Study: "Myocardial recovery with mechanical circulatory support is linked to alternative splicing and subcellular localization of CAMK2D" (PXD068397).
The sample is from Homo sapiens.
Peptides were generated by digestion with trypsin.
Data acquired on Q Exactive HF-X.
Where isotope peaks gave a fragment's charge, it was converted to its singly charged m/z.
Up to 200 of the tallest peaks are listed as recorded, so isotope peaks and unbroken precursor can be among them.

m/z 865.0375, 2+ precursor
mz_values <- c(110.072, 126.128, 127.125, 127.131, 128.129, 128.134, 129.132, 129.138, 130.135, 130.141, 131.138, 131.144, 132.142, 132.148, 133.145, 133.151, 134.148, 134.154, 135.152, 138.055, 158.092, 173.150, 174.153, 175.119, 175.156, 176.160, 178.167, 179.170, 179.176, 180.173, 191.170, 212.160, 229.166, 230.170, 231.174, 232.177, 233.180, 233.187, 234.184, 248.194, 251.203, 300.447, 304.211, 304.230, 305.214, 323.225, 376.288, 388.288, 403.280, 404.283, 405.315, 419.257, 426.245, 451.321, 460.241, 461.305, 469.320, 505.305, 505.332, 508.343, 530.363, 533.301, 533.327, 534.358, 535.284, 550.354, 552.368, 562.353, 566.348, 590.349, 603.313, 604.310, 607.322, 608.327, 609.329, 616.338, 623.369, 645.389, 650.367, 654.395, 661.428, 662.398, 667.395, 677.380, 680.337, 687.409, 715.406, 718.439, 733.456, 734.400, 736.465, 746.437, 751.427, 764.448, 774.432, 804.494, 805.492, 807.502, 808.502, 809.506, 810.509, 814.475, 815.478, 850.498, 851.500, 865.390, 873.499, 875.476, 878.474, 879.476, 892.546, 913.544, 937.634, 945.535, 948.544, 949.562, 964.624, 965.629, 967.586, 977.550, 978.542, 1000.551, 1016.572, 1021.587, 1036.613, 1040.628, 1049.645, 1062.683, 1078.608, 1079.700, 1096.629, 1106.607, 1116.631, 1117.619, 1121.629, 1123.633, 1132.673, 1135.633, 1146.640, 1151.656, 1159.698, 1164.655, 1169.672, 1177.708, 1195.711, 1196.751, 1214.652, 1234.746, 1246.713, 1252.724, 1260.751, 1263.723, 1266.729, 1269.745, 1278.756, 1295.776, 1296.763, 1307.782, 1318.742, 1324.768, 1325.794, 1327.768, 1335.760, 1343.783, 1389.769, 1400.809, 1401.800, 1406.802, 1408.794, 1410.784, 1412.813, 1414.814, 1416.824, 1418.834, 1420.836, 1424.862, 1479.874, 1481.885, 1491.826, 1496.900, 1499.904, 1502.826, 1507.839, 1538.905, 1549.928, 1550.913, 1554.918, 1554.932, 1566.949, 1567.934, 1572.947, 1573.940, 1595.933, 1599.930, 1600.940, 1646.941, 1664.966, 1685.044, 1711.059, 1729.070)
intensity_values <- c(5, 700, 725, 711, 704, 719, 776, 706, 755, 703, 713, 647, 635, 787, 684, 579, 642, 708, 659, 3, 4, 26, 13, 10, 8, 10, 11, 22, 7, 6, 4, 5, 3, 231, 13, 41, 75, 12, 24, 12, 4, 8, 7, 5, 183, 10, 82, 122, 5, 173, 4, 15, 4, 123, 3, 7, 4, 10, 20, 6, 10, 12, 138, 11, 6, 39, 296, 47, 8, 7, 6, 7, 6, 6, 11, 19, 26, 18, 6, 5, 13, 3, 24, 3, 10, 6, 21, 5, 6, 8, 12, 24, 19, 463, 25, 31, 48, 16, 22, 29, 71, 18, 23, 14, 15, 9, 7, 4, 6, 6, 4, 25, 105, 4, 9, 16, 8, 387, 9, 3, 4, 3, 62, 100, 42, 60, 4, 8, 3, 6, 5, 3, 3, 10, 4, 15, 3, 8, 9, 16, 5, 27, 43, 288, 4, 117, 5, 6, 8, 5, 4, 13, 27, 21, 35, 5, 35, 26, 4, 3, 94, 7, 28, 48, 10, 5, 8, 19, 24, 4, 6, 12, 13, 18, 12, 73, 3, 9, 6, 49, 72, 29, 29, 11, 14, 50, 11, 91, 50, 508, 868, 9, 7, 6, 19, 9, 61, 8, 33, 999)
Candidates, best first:
#1 (+304.21)-VEK(+304.21)PDTK(+304.21), 0.99
Mods: a TMTpro tag on the N-terminus, a TMTpro tag on K3 and a TMTpro tag on K7 | Monoisotopic mass: 1728.0603 Da | Precursor mass error: +0.1 ppm | Backbone bonds with an ion: 6 of 6 | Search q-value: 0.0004 | From protein: Large ribosomal subunit protein eL6 (RPL6, Q02878) | Species: Homo sapiens
Interpreted peaks: 126.128 -> reporter, 127.125 -> reporter, 127.131 -> reporter, 128.129 -> reporter, 128.134 -> reporter, 129.132 -> reporter, 129.138 -> reporter, 130.135 -> reporter, 130.141 -> reporter, 131.138 -> reporter, 131.144 -> reporter, 132.142 -> reporter, 132.148 -> reporter, 133.145 -> reporter, 133.151 -> reporter, 134.148 -> reporter, 134.154 -> reporter, 135.152 -> reporter, 305.214 -> whole tag, 376.288 -> a1, 404.283 -> b1, 451.321 -> y1, 505.332 -> a2, 533.327 -> b2, 534.358 -> y2-H2O, 552.368 -> y2, 645.389 -> int. K(+304.21)PD, 650.367 -> y3-NH3, 654.395 -> y6-H2O++, 667.395 -> y3, 746.437 -> y4-H2O, 764.448 -> y4, 774.432 -> int. EK(+304.21)PD, 937.634 -> a3, 965.629 -> b3, 1062.683 -> b4, 1159.698 -> b5-H2O, 1177.708 -> b5, 1196.751 -> y5, 1260.751 -> b6-H2O, 1278.756 -> b6, 1307.782 -> y6-H2O, 1325.794 -> y6, 1729.070 -> precursor